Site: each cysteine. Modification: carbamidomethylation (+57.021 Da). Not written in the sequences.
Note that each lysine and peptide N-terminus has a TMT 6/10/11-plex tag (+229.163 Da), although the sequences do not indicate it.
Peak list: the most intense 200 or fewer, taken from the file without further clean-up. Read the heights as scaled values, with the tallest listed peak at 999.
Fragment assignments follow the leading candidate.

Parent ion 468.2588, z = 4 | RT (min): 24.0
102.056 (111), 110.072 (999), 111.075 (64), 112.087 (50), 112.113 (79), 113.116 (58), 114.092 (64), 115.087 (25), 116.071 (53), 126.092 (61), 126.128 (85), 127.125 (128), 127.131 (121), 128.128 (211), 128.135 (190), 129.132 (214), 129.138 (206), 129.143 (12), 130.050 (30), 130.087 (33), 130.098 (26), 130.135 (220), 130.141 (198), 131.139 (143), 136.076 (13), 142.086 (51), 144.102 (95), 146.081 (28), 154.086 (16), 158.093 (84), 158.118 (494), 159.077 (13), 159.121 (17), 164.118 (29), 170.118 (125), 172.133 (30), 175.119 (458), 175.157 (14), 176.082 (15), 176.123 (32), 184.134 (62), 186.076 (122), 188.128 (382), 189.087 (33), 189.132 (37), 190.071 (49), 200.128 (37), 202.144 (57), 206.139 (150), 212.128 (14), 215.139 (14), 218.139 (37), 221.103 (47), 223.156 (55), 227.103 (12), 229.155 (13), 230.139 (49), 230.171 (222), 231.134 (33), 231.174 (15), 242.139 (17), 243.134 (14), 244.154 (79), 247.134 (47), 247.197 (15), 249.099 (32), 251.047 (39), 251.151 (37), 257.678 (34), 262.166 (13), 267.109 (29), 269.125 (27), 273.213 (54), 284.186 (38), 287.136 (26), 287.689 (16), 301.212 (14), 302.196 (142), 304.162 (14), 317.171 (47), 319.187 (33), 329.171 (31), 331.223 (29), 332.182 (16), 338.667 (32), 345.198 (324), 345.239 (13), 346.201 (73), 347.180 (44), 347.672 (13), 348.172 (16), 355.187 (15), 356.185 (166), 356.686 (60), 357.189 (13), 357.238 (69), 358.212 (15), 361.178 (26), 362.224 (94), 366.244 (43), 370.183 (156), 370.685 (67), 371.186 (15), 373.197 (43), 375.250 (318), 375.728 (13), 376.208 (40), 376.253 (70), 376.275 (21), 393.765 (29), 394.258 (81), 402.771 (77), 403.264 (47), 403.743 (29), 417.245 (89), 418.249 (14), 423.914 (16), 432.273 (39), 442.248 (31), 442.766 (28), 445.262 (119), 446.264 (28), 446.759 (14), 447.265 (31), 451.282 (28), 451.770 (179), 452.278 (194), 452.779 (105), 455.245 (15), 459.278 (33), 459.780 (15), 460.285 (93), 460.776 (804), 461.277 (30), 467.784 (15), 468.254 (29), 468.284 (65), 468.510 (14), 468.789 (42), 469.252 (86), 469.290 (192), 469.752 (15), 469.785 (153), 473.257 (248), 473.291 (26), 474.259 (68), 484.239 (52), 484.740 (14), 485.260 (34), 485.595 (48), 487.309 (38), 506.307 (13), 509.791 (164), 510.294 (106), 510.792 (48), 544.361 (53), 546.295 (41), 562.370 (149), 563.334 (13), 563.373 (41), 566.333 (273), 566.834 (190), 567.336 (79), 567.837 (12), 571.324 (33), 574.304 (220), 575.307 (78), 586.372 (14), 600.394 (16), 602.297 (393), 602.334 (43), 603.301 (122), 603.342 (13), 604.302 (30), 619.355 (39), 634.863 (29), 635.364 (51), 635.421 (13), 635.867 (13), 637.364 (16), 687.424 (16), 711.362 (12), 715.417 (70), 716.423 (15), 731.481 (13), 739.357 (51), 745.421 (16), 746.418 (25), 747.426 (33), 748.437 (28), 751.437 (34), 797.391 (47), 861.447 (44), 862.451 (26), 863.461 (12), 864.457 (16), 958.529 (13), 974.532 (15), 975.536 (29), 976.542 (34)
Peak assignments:
  175.119 y1
  304.162 y2
  417.245 y3
  546.295 y4
  452.278 y5(2+)
  509.791 y6(2+)
  566.333 y7(2+)
  634.863 y8(2+)
  345.198 b1
  473.257 b2
  602.297 b3
  739.357 b4
  370.183 b4(2+)
  484.239 b6(2+)
  442.248 b7(3+)
  485.260 b8(3+)
  158.093 y1-NH3
  287.136 y2-NH3
  455.245 b2-H2O
  361.178 b4-H2O(2+)
  445.262 a2
  574.304 a3
  711.362 a4
  600.394 int(KEI)
  602.334 int(DKE)
  715.417 int(LDKE)
  102.056 Imm-E
  110.072 Imm-H
  112.087 Imm-R-NH3
  230.171 whole tag
  126.128 reporter ion
  127.125 reporter ion
  127.131 reporter ion
  128.128 reporter ion
  128.135 reporter ion
  129.132 reporter ion
  129.138 reporter ion
  129.143 reporter ion
  130.135 reporter ion
  130.141 reporter ion
  131.139 reporter ion
  111.075 Imm-H isotope
  176.123 y1 isotope
  231.174 whole tag isotope
  346.201 b1 isotope
  370.685 b4(2+) isotope
  371.186 b4(2+) 2nd isotope
  418.249 y3 isotope
  446.264 a2 isotope
  452.779 y5(2+) isotope
  474.259 b2 isotope
  484.740 b6(2+) isotope
  485.595 b8(3+) isotope
  510.294 y6(2+) isotope
  510.792 y6(2+) 2nd isotope
  566.834 y7(2+) isotope
  567.336 y7(2+) 2nd isotope
  567.837 y7(2+) 3rd isotope
  575.307 a3 isotope
  603.301 b3 isotope
  603.342 int(DKE) isotope
  604.302 b3 2nd isotope
  716.423 int(LDKE) isotope
Top hit: DQEHLDKEIER - near certain, 99%
Modifications: only the fixed ones
Formula: C74[13C]8H134N20[15N]2O27
Calculated monoisotopic mass: 1868.9998 Da
Precursor mass error: +3.4 ppm
Explained intensity: 50%
Taxon: Mus musculus
Precursor neutral mass: 1869.006 Da
Residues whose order the peaks leave open: none

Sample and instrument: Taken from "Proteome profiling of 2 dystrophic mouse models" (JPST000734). Origin (species): Mus musculus. Sample conditions: strain: C57BL/6 background; material: tibialis anterior muscle; health: mixed: healthy and Duchenne muscular dystrophy models; time: 16 weeks of age; multiplexed genotypes: wild type, mdx, mdx52 (3 mice each); fraction: IEF fraction 47. Proteins were digested with trypsin. Run on Q Exactive, fragmented with HCD.